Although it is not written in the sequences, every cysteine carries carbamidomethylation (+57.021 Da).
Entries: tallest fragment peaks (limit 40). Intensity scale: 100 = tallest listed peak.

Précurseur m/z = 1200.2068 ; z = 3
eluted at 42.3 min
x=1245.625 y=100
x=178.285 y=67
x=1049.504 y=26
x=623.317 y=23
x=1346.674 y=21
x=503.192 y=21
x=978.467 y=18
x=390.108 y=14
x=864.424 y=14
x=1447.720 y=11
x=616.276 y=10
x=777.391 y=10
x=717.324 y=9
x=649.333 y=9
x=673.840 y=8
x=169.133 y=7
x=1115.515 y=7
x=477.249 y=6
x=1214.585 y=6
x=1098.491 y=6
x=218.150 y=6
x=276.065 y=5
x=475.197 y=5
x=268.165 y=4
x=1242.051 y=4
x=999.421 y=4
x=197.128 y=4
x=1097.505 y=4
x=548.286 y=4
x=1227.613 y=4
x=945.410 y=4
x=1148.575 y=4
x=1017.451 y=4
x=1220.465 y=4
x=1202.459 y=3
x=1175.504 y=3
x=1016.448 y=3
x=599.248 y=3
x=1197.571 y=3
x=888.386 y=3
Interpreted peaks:
y2 +AK	218.15
y4 +CV	477.25
y5 +A	548.29
y6 +T	649.33
y8 +GA	777.39
y9 +S	864.42
y10 +N	978.47
y11 +A	1049.50
y12 +V	1148.58
y13 +P	1245.63
y13(2+)	623.32
y14 +T	1346.67
y14(2+)	673.84
y15 +T	1447.72
y13-H2O	1227.61
int. PV-CO	169.13
int. PV	197.13
int. PVA	268.17
Likeliest peptide: CNLLTGNGAVVSNNACASCSTTTPVANSGATACVAK
Probability: 90%
Lower-ranked matches: n/a
Modifications: only the fixed ones
Error: -8.2 ppm
Matched intensity: 59%
Source protein: Cell surface immobilization antigen SerH6, putative (TTHERM_00491130, Q23J59)
Location: 62-97
Measured neutral mass: 3597.599 Da

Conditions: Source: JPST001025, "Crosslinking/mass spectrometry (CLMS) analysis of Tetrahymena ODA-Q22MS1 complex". Sample conditions: run type: fraction series; organism: Tetrahymena; material: purified outer dynein arm-Q22MS1 complex; treatment: crosslinked with BS3; fraction: SEC fraction 6. Protease: trypsin. Which instrument? Orbitrap Fusion Lumos.